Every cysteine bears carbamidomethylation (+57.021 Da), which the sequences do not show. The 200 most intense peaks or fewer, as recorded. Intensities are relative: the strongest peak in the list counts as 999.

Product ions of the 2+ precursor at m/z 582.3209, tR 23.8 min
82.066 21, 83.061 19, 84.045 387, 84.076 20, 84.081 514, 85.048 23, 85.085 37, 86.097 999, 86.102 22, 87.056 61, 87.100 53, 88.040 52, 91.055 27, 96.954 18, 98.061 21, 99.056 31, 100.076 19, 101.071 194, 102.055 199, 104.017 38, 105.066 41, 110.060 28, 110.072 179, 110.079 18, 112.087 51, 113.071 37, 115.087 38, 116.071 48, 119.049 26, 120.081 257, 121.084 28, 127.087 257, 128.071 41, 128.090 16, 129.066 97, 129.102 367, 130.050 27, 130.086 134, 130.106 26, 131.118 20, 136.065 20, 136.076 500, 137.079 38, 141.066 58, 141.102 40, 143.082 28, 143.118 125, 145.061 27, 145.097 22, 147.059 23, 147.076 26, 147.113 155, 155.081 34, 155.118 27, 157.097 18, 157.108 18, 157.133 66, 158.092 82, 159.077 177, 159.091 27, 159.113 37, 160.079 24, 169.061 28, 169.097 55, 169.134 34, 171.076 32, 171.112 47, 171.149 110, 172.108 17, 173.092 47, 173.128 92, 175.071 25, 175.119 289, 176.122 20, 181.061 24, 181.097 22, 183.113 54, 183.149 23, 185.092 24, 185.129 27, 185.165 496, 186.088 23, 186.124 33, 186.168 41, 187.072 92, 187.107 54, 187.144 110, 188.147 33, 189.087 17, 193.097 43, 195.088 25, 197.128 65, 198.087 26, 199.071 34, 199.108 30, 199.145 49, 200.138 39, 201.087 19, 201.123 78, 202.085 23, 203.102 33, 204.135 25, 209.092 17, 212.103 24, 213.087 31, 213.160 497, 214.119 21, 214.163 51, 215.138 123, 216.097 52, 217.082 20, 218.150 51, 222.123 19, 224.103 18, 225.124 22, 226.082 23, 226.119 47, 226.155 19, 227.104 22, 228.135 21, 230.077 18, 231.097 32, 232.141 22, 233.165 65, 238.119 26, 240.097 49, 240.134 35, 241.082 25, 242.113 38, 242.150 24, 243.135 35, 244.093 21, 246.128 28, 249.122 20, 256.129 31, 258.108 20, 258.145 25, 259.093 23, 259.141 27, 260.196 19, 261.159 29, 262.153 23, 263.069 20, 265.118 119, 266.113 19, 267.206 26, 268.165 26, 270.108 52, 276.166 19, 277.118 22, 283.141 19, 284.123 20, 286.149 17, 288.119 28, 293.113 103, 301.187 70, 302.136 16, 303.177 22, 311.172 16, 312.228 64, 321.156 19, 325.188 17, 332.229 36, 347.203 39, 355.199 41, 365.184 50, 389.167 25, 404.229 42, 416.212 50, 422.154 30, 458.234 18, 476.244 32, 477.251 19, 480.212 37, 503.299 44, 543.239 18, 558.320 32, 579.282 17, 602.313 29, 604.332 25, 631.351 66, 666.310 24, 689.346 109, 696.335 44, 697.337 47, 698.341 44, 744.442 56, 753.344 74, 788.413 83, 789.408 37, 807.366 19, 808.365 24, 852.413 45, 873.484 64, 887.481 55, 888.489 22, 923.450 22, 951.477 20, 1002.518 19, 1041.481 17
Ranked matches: {"VLVVSSVDM[+15.9949]AK": 0.99}
Modifications: oxidation on M9
Monoisotopic mass: 1162.6268 Da
Error: +0.4 ppm
Residues the ladder does not order: V1-L2
What each peak is:
immonium K-17	84.081
immonium K-17 13C	85.085
immonium L/I	86.097
immonium L/I 13C	87.100
immonium D	88.040
y1-18	129.102
y1-17	130.086
y1-18 13C	130.106
y1	147.113
a2	185.165
a2 13C	186.168
y2-18	200.138
y2-17	201.123
b2	213.160
b2 13C	214.163
y2	218.150
int. SVD-18	284.123
y3-64	301.187
int. SVD	302.136
b3	312.228
y3	365.184
int. SSVD	389.167
y4-64	416.212
y9(2+)	476.244
y4	480.212
y5	579.282
y6-64	602.313
y6	666.310
y7-64	689.346
y7	753.344
y8-64	788.413
y8	852.413
y9-64	887.481
y9-64 13C	888.489
y9	951.477
Probable co-eluting peptide: YEELQVTAGR, charge 2, m/z 583.30; its peaks: y1 175.119, y2 232.141, b2 293.113, y3 303.177, b3 422.154, y6 631.351, y8 873.484, y9 1002.518

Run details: Enzymatic digestion was performed using trypsin. Fragmentation mode: HCD.